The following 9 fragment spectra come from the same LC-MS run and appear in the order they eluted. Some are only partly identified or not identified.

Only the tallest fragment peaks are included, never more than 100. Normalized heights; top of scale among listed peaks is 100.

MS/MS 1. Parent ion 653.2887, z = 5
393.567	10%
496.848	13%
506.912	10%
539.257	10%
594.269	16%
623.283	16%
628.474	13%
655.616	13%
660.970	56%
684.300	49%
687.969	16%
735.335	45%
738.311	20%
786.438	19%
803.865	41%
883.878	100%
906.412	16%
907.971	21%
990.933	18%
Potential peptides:
1) FKGTC[+57.0215]VSASNC[+57.0215]ANVC[+57.0215]HNEGFVGGNC[+57.0215]RGFR	60%
Peak labels: 883.878 (y(15)++) | 684.300 (y(18)+++) | 735.335 (y(13)++) | 803.865 (y(14)++) | 594.269 (b(5))

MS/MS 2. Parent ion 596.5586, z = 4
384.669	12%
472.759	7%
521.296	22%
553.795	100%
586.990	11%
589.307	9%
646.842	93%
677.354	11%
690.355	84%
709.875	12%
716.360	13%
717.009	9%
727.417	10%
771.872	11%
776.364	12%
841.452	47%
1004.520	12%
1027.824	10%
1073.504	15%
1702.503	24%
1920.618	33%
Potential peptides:
1) ALRLDTGNYSWGSEATTRKTR	90%
Molecular formula: C101H163N33O34 | Precursor mass error: +0.5 ppm | Intensity explained: 65% | Bonds covered: 5 of 20
Peak labels: 553.795 (y(10)++) | 646.842 (y(11)++) | 690.355 (y(12)++) | 841.452 (b(8)) | 1004.520 (b(9)) | 771.872 (y(13)++) | 727.417 (b(7)) | 472.759 (y(8)-H2O++)

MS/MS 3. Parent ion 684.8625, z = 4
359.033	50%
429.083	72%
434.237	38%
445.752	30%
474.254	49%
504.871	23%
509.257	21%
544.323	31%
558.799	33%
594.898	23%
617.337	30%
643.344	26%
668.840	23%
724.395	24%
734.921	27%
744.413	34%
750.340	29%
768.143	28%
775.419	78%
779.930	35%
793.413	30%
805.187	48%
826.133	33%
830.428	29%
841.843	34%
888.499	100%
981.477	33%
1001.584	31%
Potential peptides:
1) SSKSTKVGDIMTEENKLITVTPETK	60%
Peak labels: 888.499 (y(8)) | 474.254 (y(4)) | 1001.584 (y(9)) | 793.413 (y(14)-NH3++) | 830.428 (b(23)+++)

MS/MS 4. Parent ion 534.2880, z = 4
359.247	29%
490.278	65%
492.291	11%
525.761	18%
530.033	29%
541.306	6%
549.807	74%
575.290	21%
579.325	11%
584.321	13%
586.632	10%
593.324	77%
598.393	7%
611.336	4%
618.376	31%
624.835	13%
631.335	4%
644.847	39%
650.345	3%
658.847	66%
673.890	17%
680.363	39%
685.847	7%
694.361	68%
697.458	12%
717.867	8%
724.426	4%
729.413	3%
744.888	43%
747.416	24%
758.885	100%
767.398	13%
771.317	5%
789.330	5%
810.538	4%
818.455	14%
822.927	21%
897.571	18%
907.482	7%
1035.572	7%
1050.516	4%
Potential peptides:
1) RAIMRLLEDSMAEKMLAR	90%
Molecular formula: C89H160N28O26S3 | Precursor mass error: +0.4 ppm | Intensity explained: 72% | Bonds covered: 8 of 17
Peak labels: 758.885 (b(13)++) | 593.324 (b(10)++) | 549.807 (b(9)++) | 694.361 (b(12)++) | 658.847 (b(11)++) | 490.278 (y(4)) | 744.888 (y(13)-H2O++) | 618.376 (y(5)) | 359.247 (y(3)) | 530.033 (precursor-NH3++++) | 747.416 (y(6)) | 822.927 (b(14)++) | 818.455 (y(7)) | 584.321 (b(10)-H2O++) | 492.291 (b(8)++) | 685.847 (b(12)-NH3++) | 611.336 (b(5)-NH3) | 724.426 (b(6)-NH3) | 729.413 (y(6)-H2O)

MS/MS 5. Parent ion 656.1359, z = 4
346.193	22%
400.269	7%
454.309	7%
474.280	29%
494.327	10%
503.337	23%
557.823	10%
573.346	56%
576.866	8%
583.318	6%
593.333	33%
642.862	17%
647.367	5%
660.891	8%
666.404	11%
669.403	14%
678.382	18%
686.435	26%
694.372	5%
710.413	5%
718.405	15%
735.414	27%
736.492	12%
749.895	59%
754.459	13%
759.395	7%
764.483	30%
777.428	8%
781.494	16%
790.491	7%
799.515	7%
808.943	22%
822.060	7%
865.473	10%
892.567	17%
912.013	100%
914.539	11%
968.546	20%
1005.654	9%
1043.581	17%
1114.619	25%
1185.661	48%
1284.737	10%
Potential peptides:
1) LLARPNVKLFNAVAAEDLIVKGNR	99%
Molecular formula: C118H201N35O32 | Precursor mass error: -1.2 ppm | Intensity explained: 77% | Bonds covered: 15 of 23
Peak labels: 912.013 (b(17)++) | 573.346 (y(5)) | 1185.661 (y(11)) | 593.333 (y(11)++) | 764.483 (b(7)) | 474.280 (y(4)) | 735.414 (y(14)++) | 686.435 (y(6)) | 1114.619 (y(10)) | 503.337 (b(9)++) | 808.943 (y(15)++) | 968.546 (b(18)++) | 678.382 (y(13)++) | 642.862 (y(12)++) | 1043.581 (y(9)) | 892.567 (b(8)) | 669.403 (b(12)++) | 754.459 (b(14)++) | 914.539 (y(8)) | 494.327 (b(9)-H2O++) | 1284.737 (y(12)) | 865.473 (y(16)++) | 557.823 (y(10)++) | 1005.654 (b(9)) | 576.866 (b(10)++) | 660.891 (b(12)-NH3++) | 799.515 (y(7)) | 400.269 (y(7)++) | 454.309 (b(4))

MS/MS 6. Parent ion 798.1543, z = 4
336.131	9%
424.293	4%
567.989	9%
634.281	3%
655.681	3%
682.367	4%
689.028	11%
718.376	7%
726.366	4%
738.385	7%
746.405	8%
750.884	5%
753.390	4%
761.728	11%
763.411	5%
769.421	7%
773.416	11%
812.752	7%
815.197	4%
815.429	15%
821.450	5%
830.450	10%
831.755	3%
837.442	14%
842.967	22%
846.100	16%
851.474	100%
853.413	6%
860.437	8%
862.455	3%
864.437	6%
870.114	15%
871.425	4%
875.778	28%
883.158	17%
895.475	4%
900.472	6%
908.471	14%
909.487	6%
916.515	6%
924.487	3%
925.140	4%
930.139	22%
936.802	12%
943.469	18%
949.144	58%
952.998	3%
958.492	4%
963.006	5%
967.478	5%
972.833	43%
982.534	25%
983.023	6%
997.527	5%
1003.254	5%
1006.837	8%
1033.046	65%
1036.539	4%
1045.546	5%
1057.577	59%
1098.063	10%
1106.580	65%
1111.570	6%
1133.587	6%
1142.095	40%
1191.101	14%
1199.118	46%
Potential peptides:
1) ATTAGYDLNAFTFDPIKESIVSREMTRR	90%
Molecular formula: C139H221N39O45S | Precursor mass error: -1.4 ppm | Intensity explained: 59% | Bonds covered: 12 of 27
Peak labels: 851.474 (y(14)++) | 1106.580 (y(18)++) | 1033.046 (y(17)++) | 949.144 (y(24)+++) | 1199.118 (y(20)++) | 972.833 (y(25)+++) | 1142.095 (y(19)++) | 875.778 (y(22)+++) | 842.967 (y(14)-NH3++) | 930.139 (y(23)+++) | 837.442 (y(21)+++) | 761.728 (y(19)+++) | 689.028 (y(17)+++) | 1098.063 (y(18)-NH3++) | 830.450 (y(6)-H2O) | 567.989 (y(14)+++) | 746.405 (y(12)++) | 900.472 (y(15)-NH3++) | 1133.587 (y(19)-NH3++) | 682.367 (y(11)++)

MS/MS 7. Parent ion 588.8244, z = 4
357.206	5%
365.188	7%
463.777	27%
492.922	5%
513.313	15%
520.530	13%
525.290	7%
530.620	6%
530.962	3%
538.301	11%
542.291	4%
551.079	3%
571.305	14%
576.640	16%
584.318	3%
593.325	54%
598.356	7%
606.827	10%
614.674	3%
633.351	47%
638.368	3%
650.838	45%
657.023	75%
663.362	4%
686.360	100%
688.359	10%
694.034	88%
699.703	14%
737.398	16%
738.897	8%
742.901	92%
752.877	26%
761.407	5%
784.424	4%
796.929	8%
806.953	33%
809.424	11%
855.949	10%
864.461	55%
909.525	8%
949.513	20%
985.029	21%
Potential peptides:
1) AALQAGIDKLADC[+57.0215]VGLTLGPRGR	99%
Molecular formula: C100H174N32O31S | Precursor mass error: -2.5 ppm | Intensity explained: 74% | Bonds covered: 12 of 22
Peak labels: 686.360 (y(13)++) | 742.901 (y(14)++) | 657.023 (y(19)+++) | 864.461 (y(16)++) | 593.325 (y(11)++) | 633.351 (y(18)+++) | 650.838 (y(12)++) | 806.953 (y(15)++) | 463.777 (y(9)++) | 985.029 (y(19)++) | 949.513 (y(18)++) | 737.398 (y(21)+++) | 576.640 (y(16)+++) | 513.313 (y(10)++) | 699.703 (y(20)+++) | 538.301 (y(15)+++) | 855.949 (y(16)-NH3++) | 909.525 (y(9)-NH3) | 525.290 (y(5)-NH3) | 638.368 (y(6)-NH3) | 584.318 (b(12)++)

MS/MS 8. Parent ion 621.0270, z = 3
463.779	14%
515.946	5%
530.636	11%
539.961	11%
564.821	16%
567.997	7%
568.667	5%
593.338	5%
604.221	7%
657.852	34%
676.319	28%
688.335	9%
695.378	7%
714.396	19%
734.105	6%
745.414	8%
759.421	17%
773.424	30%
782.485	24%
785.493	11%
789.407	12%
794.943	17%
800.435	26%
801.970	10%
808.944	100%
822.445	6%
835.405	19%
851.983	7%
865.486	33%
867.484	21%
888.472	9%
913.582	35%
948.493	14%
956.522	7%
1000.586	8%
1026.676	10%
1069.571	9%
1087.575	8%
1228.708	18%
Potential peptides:
1) KMELDAFLKERALALI	90%
Molecular formula: C85H145N21O23S | Precursor mass error: +2.6 ppm | Intensity explained: 45% | Bonds covered: 7 of 15
Peak labels: 808.944 (b(14)++) | 913.582 (y(8)) | 865.486 (b(15)++) | 773.424 (b(13)++) | 800.435 (b(14)-NH3++) | 835.405 (b(7)) | 948.493 (b(8)) | 785.493 (y(7)) | 1026.676 (y(9)) | 688.335 (b(6))

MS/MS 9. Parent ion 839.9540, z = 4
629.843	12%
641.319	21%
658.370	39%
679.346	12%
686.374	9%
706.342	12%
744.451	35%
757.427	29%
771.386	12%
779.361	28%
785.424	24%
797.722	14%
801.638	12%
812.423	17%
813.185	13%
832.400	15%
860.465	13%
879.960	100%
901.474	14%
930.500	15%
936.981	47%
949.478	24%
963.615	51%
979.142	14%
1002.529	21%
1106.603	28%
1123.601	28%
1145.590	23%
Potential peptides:
1) LLEMGYKNPVLLLNPLGGFTKADDVPLSWR	60%
Peak labels: 879.960 (y(16)++) | 936.981 (y(17)++) | 658.370 (y(5)) | 757.427 (y(6)) | 1106.603 (y(20)++) | 949.478 (b(8)) | 1145.590 (b(10)) | 629.843 (b(11)++)

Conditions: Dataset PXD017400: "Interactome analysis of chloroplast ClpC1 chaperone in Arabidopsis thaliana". Taxon: Arabidopsis thaliana. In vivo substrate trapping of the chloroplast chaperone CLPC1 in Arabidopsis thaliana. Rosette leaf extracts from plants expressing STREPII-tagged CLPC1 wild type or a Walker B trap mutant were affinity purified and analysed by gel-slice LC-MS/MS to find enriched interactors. The sample: material: rosette leaf, StrepTactin affinity eluate. The sample was digested using trypsin. The instrument in this experiment was Q Exactive.